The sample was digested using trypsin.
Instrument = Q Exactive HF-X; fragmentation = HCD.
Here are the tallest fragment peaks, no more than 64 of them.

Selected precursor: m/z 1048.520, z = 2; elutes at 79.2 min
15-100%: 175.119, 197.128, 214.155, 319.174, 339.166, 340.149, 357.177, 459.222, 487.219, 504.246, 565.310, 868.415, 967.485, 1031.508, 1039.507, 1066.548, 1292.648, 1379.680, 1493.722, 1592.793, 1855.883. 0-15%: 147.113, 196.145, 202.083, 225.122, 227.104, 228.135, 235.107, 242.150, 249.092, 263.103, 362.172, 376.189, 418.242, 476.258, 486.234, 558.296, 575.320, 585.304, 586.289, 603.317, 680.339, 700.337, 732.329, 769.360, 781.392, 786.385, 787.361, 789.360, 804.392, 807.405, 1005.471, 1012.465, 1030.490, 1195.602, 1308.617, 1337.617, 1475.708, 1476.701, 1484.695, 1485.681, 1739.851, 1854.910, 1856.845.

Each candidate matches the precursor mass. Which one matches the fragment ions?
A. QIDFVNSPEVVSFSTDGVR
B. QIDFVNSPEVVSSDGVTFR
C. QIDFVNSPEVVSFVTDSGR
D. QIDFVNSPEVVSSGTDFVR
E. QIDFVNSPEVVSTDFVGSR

Candidate E: QIDFVNSPEVVSTDFVGSR.

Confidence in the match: 0.99
Assignments:
1292.648 → y12
1493.722 → y14
1379.680 → y13
868.415 → y8
967.485 → y9
214.155 → a2
565.310 → y5
1039.507 → prec-H2O++
487.219 → b4-NH3
1592.793 → y15
504.246 → b4
357.177 → b3
319.174 → y3
340.149 → b3-NH3
175.119 → y1
339.166 → b3-H2O
1066.548 → y10
242.150 → b2
787.361 → b7-NH3
486.234 → b4-H2O
1854.910 → y17
1476.701 → y14-NH3
586.289 → b5-NH3
1030.490 → b9
263.103 → int. DF
603.317 → b5
225.122 → b2-NH3
1739.851 → y16
781.392 → y7
235.107 → int. DF-CO
362.172 → int. DFV
1195.602 → y11
585.304 → b5-H2O
376.189 → int. IDF
786.385 → b7-H2O
700.337 → b6-NH3
1475.708 → y14-H2O
418.242 → y4
227.104 → int. PE
804.392 → b7
575.320 → a5
680.339 → y6
202.083 → int. NS
1012.465 → b9-H2O